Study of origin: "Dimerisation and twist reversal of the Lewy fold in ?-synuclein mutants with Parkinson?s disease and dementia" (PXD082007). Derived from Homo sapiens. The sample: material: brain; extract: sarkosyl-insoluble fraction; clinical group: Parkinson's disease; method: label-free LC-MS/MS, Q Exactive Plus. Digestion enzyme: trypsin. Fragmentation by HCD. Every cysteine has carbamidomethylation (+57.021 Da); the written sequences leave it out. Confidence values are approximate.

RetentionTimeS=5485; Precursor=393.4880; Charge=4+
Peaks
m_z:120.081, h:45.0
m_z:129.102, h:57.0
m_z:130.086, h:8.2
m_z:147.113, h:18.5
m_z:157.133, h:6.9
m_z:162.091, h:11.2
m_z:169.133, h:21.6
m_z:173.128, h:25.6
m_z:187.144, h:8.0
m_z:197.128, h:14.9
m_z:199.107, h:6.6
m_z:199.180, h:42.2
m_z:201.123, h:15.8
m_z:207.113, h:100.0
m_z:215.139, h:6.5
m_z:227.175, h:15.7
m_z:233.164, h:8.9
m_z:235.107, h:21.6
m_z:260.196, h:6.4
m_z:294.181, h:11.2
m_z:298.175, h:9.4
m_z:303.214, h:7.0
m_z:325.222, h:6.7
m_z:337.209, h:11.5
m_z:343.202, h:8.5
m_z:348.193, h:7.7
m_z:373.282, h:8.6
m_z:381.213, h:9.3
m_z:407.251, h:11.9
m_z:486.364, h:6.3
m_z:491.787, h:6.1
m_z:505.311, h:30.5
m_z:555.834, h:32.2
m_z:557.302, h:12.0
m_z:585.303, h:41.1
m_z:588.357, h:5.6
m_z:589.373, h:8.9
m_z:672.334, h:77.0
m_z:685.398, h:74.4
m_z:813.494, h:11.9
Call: SFLITPVKPAVDRK
Confidence: 99%
Modified residues: none
Monoisotopic mass: 1569.9243 Da
Bonds covered: 8 of 13
From protein: CRACD-like protein (CRACDL, Q6NV74)
Protein's organism: Homo sapiens
Observed mass: 1569.923 Da
Residues the ladder does not order: S1-F2, P6-V7, P9-D12
Peaks accounted for: y1+ +K 147.113, y2+ +R 303.214, y6+ 685.398, y6++ 343.202, y7+ +K 813.494, y7++ 407.251, y9++ +PV 505.311, y9+++ 337.209, y10++ +T 555.834, b2+ +SF 235.107, b3+ +L 348.193, y1-H2O+ 129.102, y1-NH3+ 130.086, a2+ 207.113, PV-CO internal 169.133, IT-CO internal 187.144, PV internal 197.128, TP internal 199.107, LI-CO internal 199.180, IT internal 215.139, LI internal 227.175, TPV internal 298.175, PVK internal 325.222, immonium F 120.081